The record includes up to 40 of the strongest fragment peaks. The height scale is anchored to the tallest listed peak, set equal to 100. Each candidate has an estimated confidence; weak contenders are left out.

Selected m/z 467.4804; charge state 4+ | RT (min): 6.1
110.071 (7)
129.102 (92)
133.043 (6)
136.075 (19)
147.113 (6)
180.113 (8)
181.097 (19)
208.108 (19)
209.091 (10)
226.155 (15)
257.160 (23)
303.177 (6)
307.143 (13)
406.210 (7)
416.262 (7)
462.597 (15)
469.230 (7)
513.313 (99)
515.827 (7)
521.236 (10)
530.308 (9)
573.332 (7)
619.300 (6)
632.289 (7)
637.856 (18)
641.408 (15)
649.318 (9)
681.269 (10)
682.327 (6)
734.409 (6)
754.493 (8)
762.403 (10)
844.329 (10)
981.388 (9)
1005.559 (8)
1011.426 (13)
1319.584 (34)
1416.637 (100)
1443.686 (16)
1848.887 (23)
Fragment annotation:
y1: 147.11
y2: 307.14
y3: 406.21
y4: 521.24
y5: 681.27
y6: 844.33
y7: 981.39
y10: 1319.58
y11: 1416.64
y1-H2O: 129.10
b2-H2O: 208.11
b2-NH3: 209.09
b5-H2O: 530.31
b9-H2O: 1005.56
b12-H2O: 1443.69
Imm-H: 110.07
Imm-C(cam): 133.04
Imm-Y: 136.08
Call: QPPKPPQIHYC(+57.02)DVC(+57.02)K
ID confidence: secure, 99%
Next best: n/a
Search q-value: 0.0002; Measured neutral mass: 1865.892 Da; Stretches of unproven order: Q1-K4, P6-I8

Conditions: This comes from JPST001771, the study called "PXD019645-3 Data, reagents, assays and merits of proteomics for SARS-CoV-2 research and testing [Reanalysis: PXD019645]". Recorded for this sample: material: cells. The sample was digested using trypsin. The data come from Orbitrap Fusion Lumos.